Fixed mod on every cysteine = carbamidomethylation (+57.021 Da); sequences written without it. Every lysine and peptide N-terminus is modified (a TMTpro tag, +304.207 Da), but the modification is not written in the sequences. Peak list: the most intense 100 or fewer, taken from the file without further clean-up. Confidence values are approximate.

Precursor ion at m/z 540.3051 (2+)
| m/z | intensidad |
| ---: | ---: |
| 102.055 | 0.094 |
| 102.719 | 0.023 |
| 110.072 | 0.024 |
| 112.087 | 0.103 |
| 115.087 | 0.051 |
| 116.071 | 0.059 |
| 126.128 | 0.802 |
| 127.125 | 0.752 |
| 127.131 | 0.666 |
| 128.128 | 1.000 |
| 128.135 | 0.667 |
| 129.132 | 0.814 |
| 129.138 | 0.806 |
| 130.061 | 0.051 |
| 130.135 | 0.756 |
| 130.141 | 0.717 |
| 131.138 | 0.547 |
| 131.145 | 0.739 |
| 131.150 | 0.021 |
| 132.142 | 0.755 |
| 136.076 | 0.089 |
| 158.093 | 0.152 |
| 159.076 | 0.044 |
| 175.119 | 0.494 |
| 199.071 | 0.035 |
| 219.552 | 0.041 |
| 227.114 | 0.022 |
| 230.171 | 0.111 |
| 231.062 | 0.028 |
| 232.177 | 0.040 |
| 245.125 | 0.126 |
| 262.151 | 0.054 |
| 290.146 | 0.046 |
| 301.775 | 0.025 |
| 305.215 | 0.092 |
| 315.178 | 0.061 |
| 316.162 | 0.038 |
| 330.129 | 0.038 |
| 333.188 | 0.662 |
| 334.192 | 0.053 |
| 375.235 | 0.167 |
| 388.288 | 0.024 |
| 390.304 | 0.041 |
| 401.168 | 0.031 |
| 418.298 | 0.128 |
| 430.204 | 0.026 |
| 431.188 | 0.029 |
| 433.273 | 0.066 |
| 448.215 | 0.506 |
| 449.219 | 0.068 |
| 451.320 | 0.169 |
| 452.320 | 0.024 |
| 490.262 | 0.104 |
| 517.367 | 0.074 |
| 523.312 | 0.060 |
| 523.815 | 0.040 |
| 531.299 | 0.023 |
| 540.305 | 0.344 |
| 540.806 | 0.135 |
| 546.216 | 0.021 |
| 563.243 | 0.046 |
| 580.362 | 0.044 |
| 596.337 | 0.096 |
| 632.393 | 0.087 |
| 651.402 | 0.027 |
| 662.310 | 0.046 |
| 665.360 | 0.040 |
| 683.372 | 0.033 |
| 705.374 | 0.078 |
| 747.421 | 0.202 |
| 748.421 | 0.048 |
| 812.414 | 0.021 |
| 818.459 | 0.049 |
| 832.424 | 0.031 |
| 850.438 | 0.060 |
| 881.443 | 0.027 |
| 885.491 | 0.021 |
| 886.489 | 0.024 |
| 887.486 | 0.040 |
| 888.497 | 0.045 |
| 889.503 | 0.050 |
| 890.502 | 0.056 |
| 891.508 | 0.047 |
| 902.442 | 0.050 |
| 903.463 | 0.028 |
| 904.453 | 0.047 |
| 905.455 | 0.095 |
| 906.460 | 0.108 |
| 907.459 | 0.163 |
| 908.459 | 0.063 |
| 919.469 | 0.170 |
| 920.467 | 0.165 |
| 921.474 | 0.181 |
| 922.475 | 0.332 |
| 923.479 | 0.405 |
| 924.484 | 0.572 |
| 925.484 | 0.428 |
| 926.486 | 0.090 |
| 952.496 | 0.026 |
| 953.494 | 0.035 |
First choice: LVDDASR
How sure: 98%
Other possibilities: n/a
Modifications: only the fixed ones
Precursor error: +1.2 ppm
Explained intensity: 72%
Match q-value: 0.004
Peaks accounted for: imm(R-NH3) 112.087 | reporter ion 126.128 | reporter ion 127.125 | reporter ion 127.131 | reporter ion 128.128 | reporter ion 128.135 | reporter ion 129.132 | reporter ion 129.138 | reporter ion 130.135 | reporter ion 130.141 | reporter ion 131.138 | reporter ion 131.145 | reporter ion 131.150 | reporter ion 132.142 | y1-NH3 158.093 | y1 175.119 | y2-NH3 245.125 | y2 262.151 | cleaved tag 305.215 | y3-H2O 315.178 | y3-NH3 316.162 | int. VDD 330.129 | y3 333.188 | y3 M+1 334.192 | a1 390.304 | int. VDDA 401.168 | b1 418.298 | y4-H2O 430.204 | y4-NH3 431.188 | y4 448.215 | y4 M+1 449.219 | b2 517.367 | parent-H2O 2+ 531.299 | parent 2+ 540.305 | parent 2+ M+1 540.806 | y5-NH3 546.216 | y5 563.243 | b3 632.393 | y6 662.310 | b4 747.421 | b4 M+1 748.421 | b5 818.459 | b6-H2O 887.486 | b6-H2O M+1 888.497 | b6-H2O M+2 889.503 | b6-H2O M+3 890.502

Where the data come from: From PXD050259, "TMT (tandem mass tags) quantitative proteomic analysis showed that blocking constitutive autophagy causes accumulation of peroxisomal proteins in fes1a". Sample species: Arabidopsis thaliana. Experimental condition: material: seedlings; medium: MS solid medium. Protease used: trypsin. The fragmentation method was HCD, and the measurements were made on Q Exactive HF.